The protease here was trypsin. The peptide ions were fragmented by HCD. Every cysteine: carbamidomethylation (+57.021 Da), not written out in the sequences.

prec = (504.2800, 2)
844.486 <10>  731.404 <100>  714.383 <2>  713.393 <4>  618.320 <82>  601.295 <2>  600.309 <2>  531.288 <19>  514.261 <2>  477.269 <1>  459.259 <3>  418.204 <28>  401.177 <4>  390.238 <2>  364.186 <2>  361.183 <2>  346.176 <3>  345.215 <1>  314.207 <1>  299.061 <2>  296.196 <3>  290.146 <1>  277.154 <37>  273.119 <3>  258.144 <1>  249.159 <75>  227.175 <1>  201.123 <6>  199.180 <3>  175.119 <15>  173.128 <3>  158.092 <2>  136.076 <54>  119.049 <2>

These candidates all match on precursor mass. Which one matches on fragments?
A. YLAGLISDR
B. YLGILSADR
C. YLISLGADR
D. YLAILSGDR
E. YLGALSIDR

C - YLISLGADR. Match counts for b and y ions: 5 for A, 6 for B, 11 for C, 5 for D and 5 for E.

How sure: 0.99
Marked peaks: 136.08 is immonium Y; 158.09 is y1-NH3; 173.13 is internal-IS-CO; 175.12 is y1; 199.18 is internal-LI-CO; 201.12 is internal-IS; 227.18 is internal-LI; 249.16 is a2; 258.14 is internal-SLG; 273.12 is y2-NH3; 277.15 is b2; 290.15 is y2; 296.20 is internal-LIS-H2O; 314.21 is internal-LIS; 361.18 is y3; 390.24 is b3; 401.18 is y4-NH3; 418.20 is y4; 459.26 is b4-H2O; 477.27 is b4; 514.26 is y5-NH3; 531.29 is y5; 600.31 is y6-H2O; 601.30 is y6-NH3; 618.32 is y6; 713.39 is y7-H2O; 714.38 is y7-NH3; 731.40 is y7; 844.49 is y8